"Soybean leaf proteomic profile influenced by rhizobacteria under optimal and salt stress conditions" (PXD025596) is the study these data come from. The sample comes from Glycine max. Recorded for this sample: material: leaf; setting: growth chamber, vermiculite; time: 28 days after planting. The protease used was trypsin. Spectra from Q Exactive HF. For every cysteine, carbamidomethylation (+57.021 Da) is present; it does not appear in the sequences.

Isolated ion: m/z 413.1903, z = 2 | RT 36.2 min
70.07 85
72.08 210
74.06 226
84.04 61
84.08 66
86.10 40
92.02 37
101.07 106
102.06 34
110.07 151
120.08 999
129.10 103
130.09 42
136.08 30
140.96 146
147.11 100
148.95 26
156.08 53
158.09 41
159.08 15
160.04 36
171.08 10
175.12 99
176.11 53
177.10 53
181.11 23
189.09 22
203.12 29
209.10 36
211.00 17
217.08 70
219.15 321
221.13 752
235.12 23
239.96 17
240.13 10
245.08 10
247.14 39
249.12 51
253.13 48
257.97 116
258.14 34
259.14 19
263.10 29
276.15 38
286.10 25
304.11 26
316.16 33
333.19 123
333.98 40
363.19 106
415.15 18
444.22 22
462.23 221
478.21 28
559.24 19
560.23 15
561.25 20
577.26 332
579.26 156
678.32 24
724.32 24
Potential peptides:
1. TFDEGTR (high)
Elemental formula: C34H52N10O14 | Calculated monoisotopic mass: 824.3664 Da | Precursor mass error: -0.5 ppm | Matched intensity: 55% | Cleavages seen: 5 of 6 | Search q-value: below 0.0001 | Measured neutral mass: 824.366 Da
Ions assigned:
175.12 → y_1
333.19 → y_3
462.23 → y_4
577.26 → y_5
724.32 → y_6
249.12 → b_2
158.09 → y_1-NH3
259.14 → y_2-NH3
316.16 → y_3-NH3
444.22 → y_4-H2O
559.24 → y_5-H2O
560.23 → y_5-NH3
74.06 → a_1
221.13 → a_2
159.08 → GT internal
217.08 → DE-CO internal
245.08 → DE internal
263.10 → FD internal
84.04 → immonium E-H2O
102.06 → immonium E
120.08 → immonium F